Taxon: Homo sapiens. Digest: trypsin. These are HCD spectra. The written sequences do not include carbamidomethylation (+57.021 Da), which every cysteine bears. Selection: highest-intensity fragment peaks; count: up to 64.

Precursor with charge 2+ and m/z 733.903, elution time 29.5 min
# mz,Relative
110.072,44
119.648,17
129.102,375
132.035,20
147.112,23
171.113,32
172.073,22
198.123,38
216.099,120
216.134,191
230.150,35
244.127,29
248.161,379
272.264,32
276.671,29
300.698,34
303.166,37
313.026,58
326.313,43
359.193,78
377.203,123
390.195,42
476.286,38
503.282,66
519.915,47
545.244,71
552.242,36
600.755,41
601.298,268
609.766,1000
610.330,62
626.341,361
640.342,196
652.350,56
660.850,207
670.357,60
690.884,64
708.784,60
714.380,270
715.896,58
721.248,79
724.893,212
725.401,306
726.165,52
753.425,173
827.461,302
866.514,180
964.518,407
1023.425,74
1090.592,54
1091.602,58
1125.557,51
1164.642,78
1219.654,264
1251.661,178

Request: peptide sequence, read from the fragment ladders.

The 2+ precursor at m/z 733.903 corresponds to a neutral mass of 1465.791 Da.

The y series goes from the C-terminus, and its starting value is water plus a proton (19.018):
y1 147.112: +128.094 = K
y2 248.161: +101.049 = T
y3 377.203: +129.042 = E
y5 601.298: +224.095 = possibly H + S
y6 714.380: +113.082 = L/I
y7 827.461: +113.081 = L/I
y8 964.518: +137.057 = H
y10 1164.642: +200.124 = possibly L/I + S, or T + V
y11 1251.661: +87.019 = S
Intact peptide (MH+) less the final y ion: 215.14 = possibly K + S

For the b series, read from the N-terminus and start from a proton (1.007):
b2 216.134: +215.127 = possibly K + S
b3 303.166: +87.032 = S
b4 390.195: +87.029 = S
b5 503.282: +113.087 = L/I
b6 640.342: +137.060 = H
b7 753.425: +113.083 = L/I
b8 866.514: +113.089 = L/I
b10 1090.592: +224.078 = possibly H + S
b11 1219.654: +129.062 = E
Taking water and the last b ion from MH+ leaves 229.13 = possibly K + T

Combined: <gap 215.127>SSLHLL<gap 224.078>ETK. These steps give only the mass of each gap. L = Leu or Ile.

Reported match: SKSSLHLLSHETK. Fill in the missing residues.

The gap of 215.127 is SK, calculated 215.127.
The gap of 224.078 is SH, calculated 224.091.
The whole peptide comes to 1465.789 Da, against 1465.791 measured.

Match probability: 99%
Fragment assignments: 964.518 -> y8, 248.161 -> y2, 129.102 -> y1-H2O, 626.341 -> y11²⁺, 827.461 -> y7, 714.380 -> y6, 601.298 -> y5, 1219.654 -> b11, 724.893 -> prec-H2O²⁺, 660.850 -> b12²⁺, 640.342 -> b6, 216.134 -> b2, 866.514 -> b8, 1251.661 -> y11, 753.425 -> b7, 377.203 -> y3, 1164.642 -> y10, 359.193 -> y3-H2O, 503.282 -> b5, 610.330 -> b11²⁺, 1091.602 -> b10 M+1, 1090.592 -> b10, 110.072 -> imm. H, 390.195 -> b4, 198.123 -> b2-H2O, 303.166 -> b3, 230.150 -> y2-H2O, 147.112 -> y1